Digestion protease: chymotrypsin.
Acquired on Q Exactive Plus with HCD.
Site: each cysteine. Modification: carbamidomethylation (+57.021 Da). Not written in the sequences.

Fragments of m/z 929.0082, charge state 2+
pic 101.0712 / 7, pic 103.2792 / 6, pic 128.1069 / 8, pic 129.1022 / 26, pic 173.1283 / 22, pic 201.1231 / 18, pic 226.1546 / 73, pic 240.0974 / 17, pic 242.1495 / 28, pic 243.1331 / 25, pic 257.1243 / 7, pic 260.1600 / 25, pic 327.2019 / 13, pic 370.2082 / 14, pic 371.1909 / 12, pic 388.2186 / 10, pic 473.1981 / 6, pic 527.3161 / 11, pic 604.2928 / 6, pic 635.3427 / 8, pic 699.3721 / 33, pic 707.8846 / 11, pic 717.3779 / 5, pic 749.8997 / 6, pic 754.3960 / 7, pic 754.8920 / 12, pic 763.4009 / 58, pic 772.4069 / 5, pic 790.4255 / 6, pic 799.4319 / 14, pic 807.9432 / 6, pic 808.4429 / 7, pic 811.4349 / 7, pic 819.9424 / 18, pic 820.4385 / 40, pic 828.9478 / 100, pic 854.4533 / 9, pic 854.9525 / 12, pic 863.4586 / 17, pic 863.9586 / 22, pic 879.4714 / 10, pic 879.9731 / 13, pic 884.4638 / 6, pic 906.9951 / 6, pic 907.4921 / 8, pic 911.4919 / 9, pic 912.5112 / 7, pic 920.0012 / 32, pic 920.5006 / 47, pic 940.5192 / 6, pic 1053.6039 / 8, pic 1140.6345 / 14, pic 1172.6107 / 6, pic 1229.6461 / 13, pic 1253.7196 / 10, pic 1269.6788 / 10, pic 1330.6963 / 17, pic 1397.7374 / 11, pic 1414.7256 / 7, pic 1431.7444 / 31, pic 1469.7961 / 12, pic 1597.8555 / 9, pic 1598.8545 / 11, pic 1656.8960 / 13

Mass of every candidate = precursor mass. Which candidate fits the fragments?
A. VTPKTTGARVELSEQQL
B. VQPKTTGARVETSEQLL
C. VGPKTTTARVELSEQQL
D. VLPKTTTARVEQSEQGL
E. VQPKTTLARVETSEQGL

Answer: A (VTPKTTGARVELSEQQL).

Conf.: 99%
Marked peaks:
m/z 101.07: imm(Q)
m/z 173.13: a2
m/z 201.12: b2
m/z 226.15: PK internal
m/z 242.15: y2-H2O
m/z 243.13: y2-NH3
m/z 257.12: QQ internal
m/z 260.16: y2
m/z 327.20: TPK internal
m/z 370.21: y3-H2O
m/z 371.19: y3-NH3
m/z 388.22: y3
m/z 473.20: SEQQ internal
m/z 527.32: b5
m/z 604.29: y5
m/z 699.37: y6-H2O
m/z 717.38: y6
m/z 790.43: b15-H2O++
m/z 799.43: b15++
m/z 819.94: y15-H2O++
m/z 820.44: y15-NH3++
m/z 828.95: y15++
m/z 854.45: b16-H2O++
m/z 854.95: b16-NH3++
m/z 863.46: b16++
m/z 863.96: b16++ isotope
m/z 879.47: y16++
m/z 879.97: y16++ isotope
m/z 920.00: precursor-H2O++
m/z 920.50: precursor-NH3++
m/z 1140.63: b11
m/z 1229.65: y11
m/z 1253.72: b12
m/z 1330.70: y12
m/z 1414.73: y13-NH3
m/z 1431.74: y13
m/z 1469.80: b14
m/z 1597.86: b15
m/z 1598.85: b15 isotope
m/z 1656.90: y15